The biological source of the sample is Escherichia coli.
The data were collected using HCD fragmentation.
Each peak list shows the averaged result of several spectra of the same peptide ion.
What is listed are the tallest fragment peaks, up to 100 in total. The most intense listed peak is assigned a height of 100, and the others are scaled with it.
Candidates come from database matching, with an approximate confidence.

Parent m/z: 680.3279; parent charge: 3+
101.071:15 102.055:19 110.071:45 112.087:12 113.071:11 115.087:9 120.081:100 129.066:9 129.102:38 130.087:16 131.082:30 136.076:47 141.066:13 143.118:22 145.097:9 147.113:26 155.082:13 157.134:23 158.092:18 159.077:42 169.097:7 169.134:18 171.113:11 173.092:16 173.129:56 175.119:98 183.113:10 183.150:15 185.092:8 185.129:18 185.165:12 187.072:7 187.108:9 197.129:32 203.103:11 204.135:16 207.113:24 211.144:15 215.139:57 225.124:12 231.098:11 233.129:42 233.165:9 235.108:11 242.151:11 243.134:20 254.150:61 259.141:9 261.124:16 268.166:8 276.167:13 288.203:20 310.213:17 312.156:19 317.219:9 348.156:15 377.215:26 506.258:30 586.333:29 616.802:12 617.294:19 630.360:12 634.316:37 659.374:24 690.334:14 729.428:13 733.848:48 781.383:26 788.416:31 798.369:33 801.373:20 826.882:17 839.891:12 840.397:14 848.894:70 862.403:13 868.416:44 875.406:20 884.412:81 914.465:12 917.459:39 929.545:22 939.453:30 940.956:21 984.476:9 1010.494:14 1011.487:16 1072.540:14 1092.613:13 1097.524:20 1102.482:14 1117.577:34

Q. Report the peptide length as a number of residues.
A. Residue count: 19.

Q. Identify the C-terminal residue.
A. Residue: arginine (R).

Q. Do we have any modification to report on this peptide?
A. Yes, modified as follows: a sodium ion in place of a proton on E6.

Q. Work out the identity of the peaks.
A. y1 +R (175.119), y2 +T (276.167), y3 +T (377.215), y4 +E (506.258), y5 +Q (634.316), y6 +F (781.383), y7 +S (868.416), y8 +A (939.453), y9 +A (1010.494), y10 +S (1097.524), y14 2+ (798.369), y15 2+ +T (848.894), y16 2+ +A (884.412), y17 2+ +L (940.956), y18 2+ +S (984.476), b2 +AS (159.077), y1-NH3 (158.092), y2-NH3 (259.141), y5-NH3 (617.294), y15-H2O 2+ (839.891), y16-H2O 2+ (875.406), b2-H2O (141.066), b3-H2O (254.150), a2 (131.082), internal AT-CO (145.097), internal AT-H2O (155.082), internal LA-CO (157.134), internal AT (173.092), internal TT-H2O (185.092), internal LA (185.129), internal TT (203.103), internal SF-CO (207.113), internal ET (231.098), internal SF (235.108), imm. Q (101.071), imm. E (102.055), imm. R-NH3 (112.087), imm. F (120.081), y15-H2O 2+ iso1 (840.397), y9 iso1 (1011.487)

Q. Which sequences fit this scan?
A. ASLATESFISAASFQETTR with a sodium ion in place of a proton (+21.982 Da); the site is not settled
Assignment confidence: 99%

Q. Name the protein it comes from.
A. DNA-directed RNA polymerase subunit beta' (rpoC, P0A8T7), residues 1312 to 1330.

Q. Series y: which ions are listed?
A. y1, y2, y3, y4, y5, y6, y7, y8, y9, y10, y14, y15, y16, y17 and y18.

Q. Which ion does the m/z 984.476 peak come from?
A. The signal at m/z 984.476 corresponds to y18 2+, namely the last 18 residues (SLATESFISAASFQETTR), charge 2+.

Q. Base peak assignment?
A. The ion at m/z 120.081 is imm. F, corresponding to the immonium ion of phenylalanine.